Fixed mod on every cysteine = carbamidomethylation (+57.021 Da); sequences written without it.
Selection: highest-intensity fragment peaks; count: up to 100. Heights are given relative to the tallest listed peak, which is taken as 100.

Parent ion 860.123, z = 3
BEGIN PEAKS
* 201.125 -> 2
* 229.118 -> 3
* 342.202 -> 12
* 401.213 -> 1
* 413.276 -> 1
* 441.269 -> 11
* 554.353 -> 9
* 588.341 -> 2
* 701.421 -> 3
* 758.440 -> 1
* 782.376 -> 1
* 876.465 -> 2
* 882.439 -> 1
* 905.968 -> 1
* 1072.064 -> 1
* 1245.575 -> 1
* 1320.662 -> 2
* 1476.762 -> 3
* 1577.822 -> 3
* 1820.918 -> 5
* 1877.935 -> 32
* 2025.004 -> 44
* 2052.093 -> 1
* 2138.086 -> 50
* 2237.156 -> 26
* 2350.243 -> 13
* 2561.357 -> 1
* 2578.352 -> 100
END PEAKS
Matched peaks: {"2578.35": "precursor", "2138.09": "y18", "2025.00": "y17", "1877.94": "y16", "2237.16": "y19", "2350.24": "y20", "342.20": "b3", "441.27": "b4", "554.35": "b5", "1820.92": "y15", "701.42": "b6", "229.12": "b2", "1476.76": "y12", "1577.82": "y13", "876.47": "y7", "1320.66": "y11", "201.13": "a2", "401.21": "y3", "758.44": "b7", "413.28": "a4"}
Potential peptides:
  DLLVLFGGWTRPSPYPLHQPER - 0.99
Theoretical neutral mass: 2577.3492 Da; Share of listed intensity explained: 97%; Backbone bonds with an ion: 11 of 21; Neutral mass: 2577.347 Da; Order taken from the database: D1-L2, G8-W9, P12-Y15, P16-Q19, P20-R22

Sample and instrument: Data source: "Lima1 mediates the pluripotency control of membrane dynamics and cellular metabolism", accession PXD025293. The sample analysed here came from Mus musculus. Conditions of this sample: treatment: proximity-dependent biotinylation of Lima1 interactors; extract: anti-biotin antibody enrichment of biotinylated peptides. The digest was prepared with trypsin. Instrument: timsTOF Pro. The software merged each recognised isotope cluster into one peak at charge 1.